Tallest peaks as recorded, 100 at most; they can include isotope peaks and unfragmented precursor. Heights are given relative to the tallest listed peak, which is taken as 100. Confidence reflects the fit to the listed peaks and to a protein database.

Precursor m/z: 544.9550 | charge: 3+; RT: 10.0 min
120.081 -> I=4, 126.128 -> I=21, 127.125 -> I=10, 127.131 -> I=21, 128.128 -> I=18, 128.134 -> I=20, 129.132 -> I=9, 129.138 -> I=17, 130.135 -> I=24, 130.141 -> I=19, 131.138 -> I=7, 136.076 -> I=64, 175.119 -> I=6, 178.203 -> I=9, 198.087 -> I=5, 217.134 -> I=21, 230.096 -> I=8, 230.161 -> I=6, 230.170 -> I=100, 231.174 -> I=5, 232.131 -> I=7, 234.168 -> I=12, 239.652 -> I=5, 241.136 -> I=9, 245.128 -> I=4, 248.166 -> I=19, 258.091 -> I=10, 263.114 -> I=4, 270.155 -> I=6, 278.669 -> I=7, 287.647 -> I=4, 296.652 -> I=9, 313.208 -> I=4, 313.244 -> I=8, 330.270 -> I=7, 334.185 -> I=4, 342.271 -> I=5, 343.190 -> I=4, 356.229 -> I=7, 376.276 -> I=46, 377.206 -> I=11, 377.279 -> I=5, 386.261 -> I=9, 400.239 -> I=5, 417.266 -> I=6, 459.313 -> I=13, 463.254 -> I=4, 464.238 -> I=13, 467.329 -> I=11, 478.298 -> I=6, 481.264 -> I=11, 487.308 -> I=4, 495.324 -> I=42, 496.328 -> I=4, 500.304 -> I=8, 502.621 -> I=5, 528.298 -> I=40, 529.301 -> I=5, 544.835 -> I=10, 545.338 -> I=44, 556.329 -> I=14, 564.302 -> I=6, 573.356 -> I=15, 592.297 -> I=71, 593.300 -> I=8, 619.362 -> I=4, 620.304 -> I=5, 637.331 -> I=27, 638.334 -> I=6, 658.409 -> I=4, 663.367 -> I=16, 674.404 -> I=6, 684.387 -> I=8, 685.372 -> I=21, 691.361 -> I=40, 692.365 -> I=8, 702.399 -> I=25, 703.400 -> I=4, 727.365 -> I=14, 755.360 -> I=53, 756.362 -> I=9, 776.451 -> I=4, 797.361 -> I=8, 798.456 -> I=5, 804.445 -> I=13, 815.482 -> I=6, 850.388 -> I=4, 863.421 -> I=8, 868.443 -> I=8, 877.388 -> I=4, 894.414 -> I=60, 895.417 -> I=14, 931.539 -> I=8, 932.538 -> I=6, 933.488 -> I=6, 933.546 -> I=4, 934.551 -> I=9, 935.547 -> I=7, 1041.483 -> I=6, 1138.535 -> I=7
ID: K[+229.1629]HPFPC[+57.0215]PTTYR
Chance of being right: 0.70
Runners-up: [+229.1629]-KHPFPC[+57.0215]PTTYR - 0.10
These differ only in where the modification sits.
Fragment assignments for the first candidate: 120.08 (immonium F) | 126.13 (reporter) | 127.13 (reporter) | 127.13 (reporter) | 128.13 (reporter) | 128.13 (reporter) | 129.13 (reporter) | 129.14 (reporter) | 130.14 (reporter) | 130.14 (reporter) | 131.14 (reporter) | 136.08 (immonium Y) | 175.12 (y1) | 230.17 (cleaved tag) | 231.17 (cleaved tag isotope) | 239.65 (b2-NH3 2+) | 248.17 (b2 2+) | 330.27 (a1) | 467.33 (a2) | 478.30 (b2-NH3) | 495.32 (b2) | 496.33 (b2 isotope) | 620.30 (y5-NH3) | 637.33 (y5) | 638.33 (y5 isotope) | 797.36 (y6) | 877.39 (y7-NH3) | 894.41 (y7) | 895.42 (y7 isotope) | 1041.48 (y8) | 1138.54 (y9)

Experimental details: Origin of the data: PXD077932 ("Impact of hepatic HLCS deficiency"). In terms of species, the sample is from Mus musculus. Protease used: trypsin. How were the spectra acquired? On Orbitrap Fusion Lumos, using HCD.